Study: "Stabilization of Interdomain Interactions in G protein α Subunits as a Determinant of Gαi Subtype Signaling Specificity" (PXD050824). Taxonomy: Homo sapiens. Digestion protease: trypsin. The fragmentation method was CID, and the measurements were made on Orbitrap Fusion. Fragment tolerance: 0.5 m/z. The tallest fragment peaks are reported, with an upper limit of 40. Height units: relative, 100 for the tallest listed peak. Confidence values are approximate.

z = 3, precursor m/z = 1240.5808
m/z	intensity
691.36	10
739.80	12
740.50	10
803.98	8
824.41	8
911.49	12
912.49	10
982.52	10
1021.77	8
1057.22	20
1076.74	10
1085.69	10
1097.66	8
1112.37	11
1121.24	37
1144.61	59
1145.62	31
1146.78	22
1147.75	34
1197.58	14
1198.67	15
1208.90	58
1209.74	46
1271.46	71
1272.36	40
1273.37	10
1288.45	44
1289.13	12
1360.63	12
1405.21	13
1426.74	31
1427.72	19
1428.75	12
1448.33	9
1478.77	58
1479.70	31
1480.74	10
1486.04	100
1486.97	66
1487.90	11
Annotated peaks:
1144.61 b10
1478.77 y14
1288.45 y26++
1121.24 b22++
1145.62 b10 iso1
1479.70 y14 iso1
1057.22 b20++
1197.58 y11
911.49 y8
739.80 y14++
1085.69 b21++
982.52 y9
691.36 b5
1076.74 b21-H2O++
1448.33 b29++
803.98 y16++
1021.77 b19++
824.41 y7
Peptide candidates: {"[TMT6plex]-SEGSTPADGLPGEAAEDDLAGAPALSQASSGTC[Carbamidomethyl]FPR via the M+1 peak": "leaning, 70%", "[TMT6plex]-SEGSTPADGLPGEAAEDDLAGAPALSQ[Deamidated]ASSGTC[Carbamidomethyl]FPR": "doubtful, 10%"}
Neutral mass: 3718.721 Da (M+1 peak)